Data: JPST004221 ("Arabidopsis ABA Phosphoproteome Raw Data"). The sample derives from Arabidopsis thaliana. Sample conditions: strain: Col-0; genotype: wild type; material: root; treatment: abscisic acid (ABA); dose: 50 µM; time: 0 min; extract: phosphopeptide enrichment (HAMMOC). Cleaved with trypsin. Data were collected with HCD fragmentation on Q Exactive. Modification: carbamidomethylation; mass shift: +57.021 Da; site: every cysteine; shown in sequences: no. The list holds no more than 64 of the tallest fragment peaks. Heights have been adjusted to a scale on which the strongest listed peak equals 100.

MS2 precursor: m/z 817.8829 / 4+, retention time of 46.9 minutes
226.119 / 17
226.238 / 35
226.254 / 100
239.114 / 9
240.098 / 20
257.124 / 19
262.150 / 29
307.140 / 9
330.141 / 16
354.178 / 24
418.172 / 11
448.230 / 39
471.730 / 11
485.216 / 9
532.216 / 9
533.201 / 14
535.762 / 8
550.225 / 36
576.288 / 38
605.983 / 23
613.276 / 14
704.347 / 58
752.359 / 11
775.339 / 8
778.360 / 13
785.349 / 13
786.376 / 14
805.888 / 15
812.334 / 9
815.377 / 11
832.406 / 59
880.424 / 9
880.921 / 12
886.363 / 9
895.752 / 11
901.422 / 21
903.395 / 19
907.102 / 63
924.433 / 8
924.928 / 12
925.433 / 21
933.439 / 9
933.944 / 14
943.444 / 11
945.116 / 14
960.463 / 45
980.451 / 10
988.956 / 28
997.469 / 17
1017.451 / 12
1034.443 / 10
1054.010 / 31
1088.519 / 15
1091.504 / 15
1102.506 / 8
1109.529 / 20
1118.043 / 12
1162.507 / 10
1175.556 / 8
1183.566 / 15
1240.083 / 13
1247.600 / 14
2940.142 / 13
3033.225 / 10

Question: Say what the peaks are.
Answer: 262.150: y2 +SR, 448.230: y3 +W, 576.288: y4 +Q, 704.347: y5 +Q, 832.406: y6 +Q, 960.463: y7 +Q, 1088.519: y8 +Q, 933.439: y14^2+, 997.469: y15^2+ +Q, 1054.010: y16^2+ +L, 1118.043: y17^2+ +Q, 1183.566: y18^2+ +M, 1247.600: y19^2+ +Q, 907.102: y21^3+ +PQ, 945.116: y22^3+ +N, 550.225: b5, 775.339: b7 +PQ, 903.395: b8 +Q, 1034.443: b9 +M, 1162.507: b10 +Q, 815.377: y6-NH3, 943.444: y7-NH3, 471.730: y7-H2O^2+, 535.762: y8-H2O^2+, 924.433: y14-H2O^2+, 924.928: y14-NH3^2+, 988.956: y15-NH3^2+, 1109.529: y17-NH3^2+, 418.172: b4-H2O, 532.216: b5-H2O, 533.201: b5-NH3, 886.363: b8-NH3, 226.119: int. PQ, 257.124: int. QQ, 330.141: int. SQN, 354.178: int. PQQ, 485.216: int. PQQM, 613.276: int. PQQMQ, 925.433: y14-NH3^2+ isotope, 933.944: y14^2+ isotope

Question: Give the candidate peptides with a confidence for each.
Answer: {"GYSQNPQQMQLQQQHQQQQQQQQWSR": 0.99}

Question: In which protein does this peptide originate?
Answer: DEAD-box ATP-dependent RNA helicase 12 (RH12, Q9M2E0), residues 43 to 68.